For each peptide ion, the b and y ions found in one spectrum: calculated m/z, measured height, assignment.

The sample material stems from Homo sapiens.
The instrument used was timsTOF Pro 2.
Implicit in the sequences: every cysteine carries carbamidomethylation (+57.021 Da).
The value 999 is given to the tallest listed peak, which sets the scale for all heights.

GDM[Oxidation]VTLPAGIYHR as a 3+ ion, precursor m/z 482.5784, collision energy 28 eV
238.124=669 "y3++",
312.178=77 "y2",
320.091=592 "b3",
323.177=430 "y5++",
358.696=315 "y6++",
407.222=484 "y7++",
419.159=177 "b4",
463.764=392 "y8++",
475.241=645 "y3",
520.207=338 "b5",
563.822=292 "y10++",
588.325=507 "y4",
633.291=184 "b6",
645.347=292 "y5",
716.384=845 "y6",
813.437=999 "y7",
858.403=223 "b9",
1027.568=223 "y9"

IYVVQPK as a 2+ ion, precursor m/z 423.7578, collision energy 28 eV
244.166=999 "y2",
277.155=311 "b2",
372.224=143 "y3",
376.223=65 "b3",
471.293=539 "y4",
570.361=837 "y5",
603.350=65 "b5",
733.424=661 "y6"

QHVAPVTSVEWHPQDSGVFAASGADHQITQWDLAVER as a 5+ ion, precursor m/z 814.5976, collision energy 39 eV
266.125=386 "b2",
267.145=301 "b5++",
294.179=358 "y5++",
365.193=494 "b3",
403.230=619 "y3",
410.719=329 "b8++",
436.230=307 "b4",
444.732=267 "y7++",
474.267=999 "y4",
524.775=238 "b10++",
533.283=340 "b5",
587.351=897 "y5",
632.352=250 "b6",
686.344=136 "b12++",
702.378=664 "y6",
734.870=148 "b13++",
748.386=255 "y12++",
805.900=346 "y13++",
820.431=267 "b8",
841.418=238 "y14++",
856.413=295 "b15++",
869.929=312 "y15++",
888.457=488 "y7",
913.445=216 "y16++",
928.440=250 "b17++",
948.964=233 "y17++",
977.974=272 "b18++",
984.482=437 "y18++",
1016.516=62 "y8",
1048.542=131 "b10",
1051.508=375 "b19++",
1058.016=57 "y19++",
1087.027=159 "b20++",
1117.564=125 "y9",
1230.648=131 "y10",
1371.680=153 "b12"

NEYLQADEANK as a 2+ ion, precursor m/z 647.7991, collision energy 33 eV
244.093=739 "b2",
261.156=122 "y2",
332.193=106 "y3",
407.156=648 "b3",
461.235=282 "y4",
520.240=276 "b4",
576.262=271 "y5",
647.299=999 "y6",
648.299=388 "b5",
775.358=829 "y7",
888.442=484 "y8",
1051.505=313 "y9",
1148.485=58 "b10"

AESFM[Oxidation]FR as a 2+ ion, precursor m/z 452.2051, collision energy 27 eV
322.187=822 "y2",
435.187=548 "b4",
469.223=516 "y3",
616.291=644 "y4",
703.323=999 "y5",
729.291=161 "b6",
832.366=693 "y6"

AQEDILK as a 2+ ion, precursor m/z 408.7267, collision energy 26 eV
260.197=938 "y2",
329.146=856 "b3",
373.281=489 "y3",
444.173=245 "b4",
488.308=449 "y4",
617.350=999 "y5",
745.409=958 "y6"

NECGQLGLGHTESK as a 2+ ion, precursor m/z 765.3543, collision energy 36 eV
244.093=884 "b2",
404.123=442 "b3",
461.145=403 "b4",
464.235=557 "y4",
589.203=519 "b5",
601.294=653 "y5",
658.315=230 "y6",
702.288=730 "b6",
759.309=250 "b7",
828.421=788 "y8",
872.393=864 "b8",
929.415=999 "b9",
941.505=403 "y9",
1066.474=423 "b10",
1126.585=423 "y11",
1286.616=480 "y12"